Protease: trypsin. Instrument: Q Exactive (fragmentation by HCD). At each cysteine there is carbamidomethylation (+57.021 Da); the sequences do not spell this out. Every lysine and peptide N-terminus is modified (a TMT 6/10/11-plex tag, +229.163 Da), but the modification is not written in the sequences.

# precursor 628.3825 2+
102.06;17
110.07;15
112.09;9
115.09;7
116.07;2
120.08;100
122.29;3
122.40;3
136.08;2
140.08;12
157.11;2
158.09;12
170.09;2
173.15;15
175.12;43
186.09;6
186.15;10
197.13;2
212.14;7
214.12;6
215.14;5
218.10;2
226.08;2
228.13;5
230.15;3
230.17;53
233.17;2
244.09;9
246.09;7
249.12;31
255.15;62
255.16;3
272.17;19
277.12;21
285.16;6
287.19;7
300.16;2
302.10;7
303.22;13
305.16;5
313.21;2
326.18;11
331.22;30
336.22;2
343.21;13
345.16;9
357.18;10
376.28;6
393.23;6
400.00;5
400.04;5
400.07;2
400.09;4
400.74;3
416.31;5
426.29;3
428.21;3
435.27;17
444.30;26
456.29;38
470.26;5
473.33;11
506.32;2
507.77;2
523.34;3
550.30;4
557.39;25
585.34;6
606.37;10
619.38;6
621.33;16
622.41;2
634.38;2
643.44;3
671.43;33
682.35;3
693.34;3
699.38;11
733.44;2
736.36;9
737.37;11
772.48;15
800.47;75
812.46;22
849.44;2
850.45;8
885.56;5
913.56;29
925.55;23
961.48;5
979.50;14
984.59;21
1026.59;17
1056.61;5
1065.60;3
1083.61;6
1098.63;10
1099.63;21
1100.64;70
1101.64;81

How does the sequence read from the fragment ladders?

Precursor: m/z 628.3825; charge: 2+; neutral mass: 1254.750 Da.

y ladder (C-terminus first), start = water + proton (19.018):
y1 175.12: +156.10 = R
y2 272.17: +97.05 = P
y3 343.21: +71.04 = A
y4 456.29: +113.08 = L/I
y5 585.34: +129.05 = E
y6 699.38: +114.04 = N
y7 812.46: +113.08 = L/I
y8 925.55: +113.09 = L/I
Delta mass, final y ion to intact peptide (MH+): 330.21 = T with the terminal +229.16

Reading from the N-terminal end, the b series starts at a proton (1.007):
b1 331.22: +330.21 = T with the terminal +229.16
b2 444.30: +113.08 = L/I
b3 557.39: +113.09 = L/I
b4 671.43: +114.04 = N
b5 800.47: +129.04 = E
b6 913.56: +113.09 = L/I
b7 984.59: +71.03 = A
Gap from the last b ion to MH+ - H2O: 253.16 = a gap, perhaps P + R

Result: TILNELAPR, 1254.750 Da (calculated). The steps do not tell L from I, so the letters chosen there are not shown by the ladders.

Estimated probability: 99%
What each peak is:
| m/z | ion |
|---|---|
| 800.47 | b5 |
| 255.15 | y2-NH3 |
| 230.17 | whole tag |
| 175.12 | y1 |
| 456.29 | y4 |
| 671.43 | b4 |
| 331.22 | b1 |
| 913.56 | b6 |
| 444.30 | b2 |
| 557.39 | b3 |
| 925.55 | y8 |
| 812.46 | y7 |
| 984.59 | b7 |
| 272.17 | y2 |
| 102.06 | immonium E |
| 772.48 | a5 |
| 343.21 | y3 |
| 303.22 | a1 |
| 158.09 | y1-NH3 |
| 326.18 | y3-NH3 |
| 699.38 | y6 |
| 357.18 | internal LNE |
| 112.09 | immonium R-NH3 |
| 585.34 | y5 |
| 619.38 | precursor-H2O 2+ |
| 416.31 | a2 |
| 885.56 | a6 |
| 470.26 | internal ILNE |
| 682.35 | y6-NH3 |
| 643.44 | a4 |
| 426.29 | b2-H2O |
| 428.21 | internal NELA |
| 157.11 | y1-H2O |